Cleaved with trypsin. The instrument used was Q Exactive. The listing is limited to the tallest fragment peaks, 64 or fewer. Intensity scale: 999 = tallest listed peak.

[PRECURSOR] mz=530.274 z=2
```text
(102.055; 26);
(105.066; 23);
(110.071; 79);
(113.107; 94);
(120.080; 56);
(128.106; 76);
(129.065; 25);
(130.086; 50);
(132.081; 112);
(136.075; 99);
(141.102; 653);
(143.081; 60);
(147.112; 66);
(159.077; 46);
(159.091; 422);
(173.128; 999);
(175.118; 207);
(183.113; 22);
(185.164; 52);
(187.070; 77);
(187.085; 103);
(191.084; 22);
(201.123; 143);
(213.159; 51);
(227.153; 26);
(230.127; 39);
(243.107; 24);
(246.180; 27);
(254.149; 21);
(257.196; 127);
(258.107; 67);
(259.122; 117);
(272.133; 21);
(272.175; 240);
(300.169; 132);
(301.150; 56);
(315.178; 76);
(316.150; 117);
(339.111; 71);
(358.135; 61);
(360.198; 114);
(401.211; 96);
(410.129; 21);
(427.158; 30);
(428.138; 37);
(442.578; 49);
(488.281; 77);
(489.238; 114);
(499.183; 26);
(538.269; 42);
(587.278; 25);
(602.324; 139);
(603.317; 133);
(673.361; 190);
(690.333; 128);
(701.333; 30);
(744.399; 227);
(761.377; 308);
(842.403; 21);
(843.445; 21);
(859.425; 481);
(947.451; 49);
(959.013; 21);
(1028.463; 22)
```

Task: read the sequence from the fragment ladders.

Given a precursor m/z of 530.274 and a charge of 2+, the neutral mass equals 1058.533 Da.

y fragments, read from the C-terminus, starting with one water and one proton (19.018):
y1 175.118: +156.100 = R
y3 360.198: +185.080 = possibly A + N, or G + Q
y4 489.238: +129.040 = E
y5 602.324: +113.086 = L/I
y6 673.361: +71.037 = A
y7 744.399: +71.038 = A
y8 859.425: +115.026 = D
From the last y ion up to MH+: 200.12 = possibly L/I + S, or T + V

Beginning at a proton (1.007), read the b ions from the N-terminus:
b2 201.123: +200.116 = possibly L/I + S, or T + V
b3 316.150: +115.027 = D

That gives {200.116}DAALE{185.080}R; these steps do not settle the rest. Each L may be isoleucine.

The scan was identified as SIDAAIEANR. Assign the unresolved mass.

SI accounts for the 200.116 gap (calc. 200.116).
AN accounts for the 185.080 gap (calc. 185.080).
Whole peptide: calculated 1058.536 Da, measured 1058.533.

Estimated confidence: high, 99%
Assignments: 173.128 a2, 859.425 y8, 744.399 y7, 175.118 y1, 673.361 y6, 201.123 b2, 602.324 y5, 316.150 b3, 360.198 y3, 489.238 y4, 258.107 internal DAA, 102.055 Imm-E, 183.113 b2-H2O, 842.403 y8-NH3, 272.133 y2-NH3